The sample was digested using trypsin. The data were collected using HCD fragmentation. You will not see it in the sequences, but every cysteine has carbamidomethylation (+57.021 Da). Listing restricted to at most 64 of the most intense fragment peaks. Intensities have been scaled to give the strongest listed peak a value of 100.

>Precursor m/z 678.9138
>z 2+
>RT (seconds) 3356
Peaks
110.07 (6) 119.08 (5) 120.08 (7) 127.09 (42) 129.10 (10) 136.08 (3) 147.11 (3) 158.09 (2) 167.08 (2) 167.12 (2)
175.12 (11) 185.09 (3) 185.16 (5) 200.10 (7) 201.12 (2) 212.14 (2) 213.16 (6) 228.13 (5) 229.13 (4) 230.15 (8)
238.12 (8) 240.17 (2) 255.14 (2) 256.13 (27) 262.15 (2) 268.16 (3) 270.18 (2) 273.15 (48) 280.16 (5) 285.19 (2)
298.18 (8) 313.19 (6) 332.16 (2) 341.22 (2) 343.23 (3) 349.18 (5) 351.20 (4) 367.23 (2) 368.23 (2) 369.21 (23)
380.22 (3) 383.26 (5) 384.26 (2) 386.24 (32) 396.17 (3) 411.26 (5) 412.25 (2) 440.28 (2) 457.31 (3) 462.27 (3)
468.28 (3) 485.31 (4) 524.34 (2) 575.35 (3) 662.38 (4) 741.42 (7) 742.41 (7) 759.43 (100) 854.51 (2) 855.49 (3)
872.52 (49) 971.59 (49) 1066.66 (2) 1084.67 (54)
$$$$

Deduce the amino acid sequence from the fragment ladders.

Since the precursor at m/z 678.9138 has charge 2+, its neutral mass is 1355.813 Da.

y series, read from the C-terminus, starting from water plus a proton (19.018):
y1 175.12: +156.10 = R
y2 262.15: +87.03 = S
y3 349.18: +87.03 = S
y4 462.27: +113.09 = L/I
y5 575.35: +113.08 = L/I
y6 662.38: +87.03 = S
y7 759.43: +97.05 = P
y8 872.52: +113.09 = L/I
y9 971.59: +99.07 = V
y10 1084.67: +113.08 = L/I
End of the y ladder to MH+: 272.15 = residues left unassigned

Start at 1.007 (a proton) and follow the b series from the N-terminus:
b(n) 273.15: +272.14 = residues left unassigned
b(n) 386.24: +113.09 = L/I
b(n) 485.31: +99.07 = V

Combined: <gap 272.14>LVLPSLLSSR. These steps give only the mass of each gap. L = Leu or Ile.

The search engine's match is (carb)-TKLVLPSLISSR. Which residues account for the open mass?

(carb)-TK accounts for the 272.14 gap (calc. 272.148).
Its calculated mass is 1355.814 Da, and the precursor gives 1355.813.

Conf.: firm, 98%
Matched peaks:
y1	175.12
y2	262.15
y3	349.18
y4	462.27
y5	575.35
y6	662.38
y7	759.43
y7^2	380.22
y8	872.52
y9	971.59
y10	1084.67
b2	273.15
b3	386.24
b4	485.31
y1-17	158.09
y3-17	332.16
y7-18	741.42
y7-17	742.41
y8-18	854.51
y8-17	855.49
y10-18	1066.66
b2-18	255.14
b2-17	256.13
b3-18	368.23
b3-17	369.21
b4-17	468.28
a4	457.31
int(PS-18)	167.08
int(PS)	185.09
int(LV-28)	185.16
int(SL)	201.12
int(LV)	213.16
int(LPS-18)	280.16
int(LPS)	298.18
int(LPSL)	411.26